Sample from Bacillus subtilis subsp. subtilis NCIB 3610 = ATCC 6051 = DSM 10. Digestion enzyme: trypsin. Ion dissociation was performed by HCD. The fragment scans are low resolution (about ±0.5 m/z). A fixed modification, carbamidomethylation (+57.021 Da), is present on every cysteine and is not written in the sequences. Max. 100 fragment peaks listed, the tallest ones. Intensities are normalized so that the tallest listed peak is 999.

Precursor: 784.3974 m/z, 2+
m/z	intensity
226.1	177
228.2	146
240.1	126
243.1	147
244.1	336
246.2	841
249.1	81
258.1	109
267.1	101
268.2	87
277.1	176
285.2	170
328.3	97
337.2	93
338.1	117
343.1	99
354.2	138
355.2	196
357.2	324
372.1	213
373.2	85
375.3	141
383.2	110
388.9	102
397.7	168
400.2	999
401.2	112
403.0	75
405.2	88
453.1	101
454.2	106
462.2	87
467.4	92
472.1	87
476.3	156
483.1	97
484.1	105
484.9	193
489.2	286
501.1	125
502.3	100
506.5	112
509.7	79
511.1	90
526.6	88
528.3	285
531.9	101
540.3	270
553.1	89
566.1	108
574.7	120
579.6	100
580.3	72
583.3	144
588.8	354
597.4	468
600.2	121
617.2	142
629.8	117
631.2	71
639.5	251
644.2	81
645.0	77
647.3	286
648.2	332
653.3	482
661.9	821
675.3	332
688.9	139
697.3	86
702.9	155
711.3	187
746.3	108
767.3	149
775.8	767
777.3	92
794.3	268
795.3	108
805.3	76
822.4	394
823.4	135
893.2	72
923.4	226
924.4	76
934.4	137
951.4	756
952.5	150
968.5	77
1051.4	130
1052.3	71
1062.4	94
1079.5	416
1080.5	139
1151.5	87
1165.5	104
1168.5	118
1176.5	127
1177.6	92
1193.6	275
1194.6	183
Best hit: RKDQFFEQNEVK (high, 99%)
Chemical formula: C69H106N20O22
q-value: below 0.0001
Organism: Bacillus subtilis
Stretches of unproven order: R1-K2, V11-K12
Peak identities: 400.2 b3 | 246.2 y2 | 661.9 b10++ | 775.8 p-H2O++ | 951.4 b7 | 597.4 b9++ | 1079.5 b8 | 822.4 b6 | 675.3 b5 | 357.2 y3-H2O | 489.2 y4 | 528.3 b4 | 1193.6 b9 | 372.1 a3 | 1194.6 b9 13C | 285.2 b2 | 952.5 b7 13C | 228.2 y2-H2O | 617.2 y5 | 375.3 y3 | 1080.5 b8 13C | 934.4 b7-NH3 | 823.4 b6 13C | 1168.5 y9 | 401.2 b3 13C | 383.2 b3-NH3 | 746.3 y6 | 267.1 b2-H2O | 1151.5 y9-NH3 | 805.3 b6-NH3